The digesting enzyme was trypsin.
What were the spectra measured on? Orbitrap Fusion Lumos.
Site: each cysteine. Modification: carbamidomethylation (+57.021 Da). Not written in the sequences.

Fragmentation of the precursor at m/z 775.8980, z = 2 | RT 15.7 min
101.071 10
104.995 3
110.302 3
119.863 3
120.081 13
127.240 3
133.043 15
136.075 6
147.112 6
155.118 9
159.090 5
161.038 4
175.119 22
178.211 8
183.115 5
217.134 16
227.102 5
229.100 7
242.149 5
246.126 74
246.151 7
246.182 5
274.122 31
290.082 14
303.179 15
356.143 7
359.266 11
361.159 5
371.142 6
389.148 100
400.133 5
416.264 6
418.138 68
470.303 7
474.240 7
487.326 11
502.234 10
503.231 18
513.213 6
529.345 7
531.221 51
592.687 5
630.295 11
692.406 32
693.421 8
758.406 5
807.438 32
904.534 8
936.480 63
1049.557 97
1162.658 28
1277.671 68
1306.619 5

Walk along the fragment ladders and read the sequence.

The precursor, m/z 775.8980 with charge state 2+, has neutral mass 1549.781 Da.

y fragments, read from the C-terminus, starting with one water and one proton (19.018):
y1 175.119: +156.101 = R
y2 303.179: +128.060 = Q
y3 416.264: +113.085 = L/I
y4 529.345: +113.081 = L/I
y5 692.406: +163.061 = Y
y6 807.438: +115.032 = D
y7 936.480: +129.042 = E
y8 1049.557: +113.077 = L/I
y9 1162.658: +113.101 = L/I
y10 1277.671: +115.013 = D
Final y -> MH+: 273.12 = a gap (could be C(+57.02) + L/I, or S + W, in either order)

Reading from the N-terminal end, the b series starts at a proton (1.007):
b2 274.122: +273.115 = a gap (could be C(+57.02) + L/I, or S + W, in either order)
b3 389.148: +115.026 = D
b4 502.234: +113.086 = L/I

Combined: [273.115]DLLEDYLLQR. These steps give only the mass of each gap. L stands for leucine or isoleucine, which have the same mass.

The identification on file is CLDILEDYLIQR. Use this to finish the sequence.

C(+57.02)L accounts for the 273.115 gap (calc. 273.115).
Its calculated mass is 1549.781 Da, and the precursor gives 1549.781.

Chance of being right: 99%
Assigned peaks: 101.07 -> imm. Q | 133.04 -> a1 | 136.08 -> imm. Y | 175.12 -> y1 | 242.15 -> int. IQ | 246.13 -> a2 | 274.12 -> b2 | 303.18 -> y2 | 361.16 -> a3 | 371.14 -> b3-18 | 389.15 -> b3 | 416.26 -> y3 | 474.24 -> a4 | 502.23 -> b4 | 529.35 -> y4 | 692.41 -> y5 | 807.44 -> y6 | 936.48 -> y7 | 1049.56 -> y8 | 1162.66 -> y9 | 1277.67 -> y10